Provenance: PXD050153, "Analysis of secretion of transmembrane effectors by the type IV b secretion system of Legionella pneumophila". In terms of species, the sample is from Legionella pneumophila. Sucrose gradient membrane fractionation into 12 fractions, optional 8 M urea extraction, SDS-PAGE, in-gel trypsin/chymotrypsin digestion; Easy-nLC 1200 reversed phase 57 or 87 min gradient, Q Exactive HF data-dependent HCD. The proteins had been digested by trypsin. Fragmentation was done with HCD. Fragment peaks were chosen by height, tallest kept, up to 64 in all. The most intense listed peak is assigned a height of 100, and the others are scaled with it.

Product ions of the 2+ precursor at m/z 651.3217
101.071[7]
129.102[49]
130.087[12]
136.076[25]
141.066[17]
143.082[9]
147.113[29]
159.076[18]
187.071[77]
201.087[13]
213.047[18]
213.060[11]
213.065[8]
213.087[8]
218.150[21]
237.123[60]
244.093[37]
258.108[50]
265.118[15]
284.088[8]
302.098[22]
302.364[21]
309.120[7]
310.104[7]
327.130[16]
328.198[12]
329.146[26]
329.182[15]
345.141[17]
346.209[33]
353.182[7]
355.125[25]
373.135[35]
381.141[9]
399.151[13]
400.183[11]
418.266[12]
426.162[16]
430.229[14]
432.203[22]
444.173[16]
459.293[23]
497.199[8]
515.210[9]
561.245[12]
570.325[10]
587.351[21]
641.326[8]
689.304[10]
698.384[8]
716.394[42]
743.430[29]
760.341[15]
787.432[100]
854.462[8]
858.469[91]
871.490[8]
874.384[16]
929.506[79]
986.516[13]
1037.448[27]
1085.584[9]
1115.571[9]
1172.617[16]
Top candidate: ADGQ(+0.98)AAAEQIQAK
Confidence in the match: very strong, 99%
Modifications: deamidation on Q4 | Error: +2.3 ppm | Cleavages seen: 11 of 12 | Order not fixed by the main ion series: A1-D2
Annotation: imm(Q) = 101.071; y1-H2O = 129.102; y1-NH3 = 130.087; int(AA) = 143.082; y1 = 147.113; a2 = 159.076; b2 = 187.071; int(Q(+0.98)A) = 201.087; y2 = 218.150; b3 = 244.093; int(EQ) = 258.108; int(DGQ(+0.98)) = 302.098; y3-H2O = 328.198; int(AEQ) = 329.146; y3-NH3 = 329.182; a4 = 345.141; y3 = 346.209; b4-H2O = 355.125; b4 = 373.135; int(AAEQ) = 400.183; b5-H2O = 426.162; b5 = 444.173; y4 = 459.293; b6-H2O = 497.199; b6 = 515.210; y5-NH3 = 570.325; y5 = 587.351; y6-H2O = 698.384; y6 = 716.394; y7 = 787.432; y8 = 858.469; y9 = 929.506; y11 = 1115.571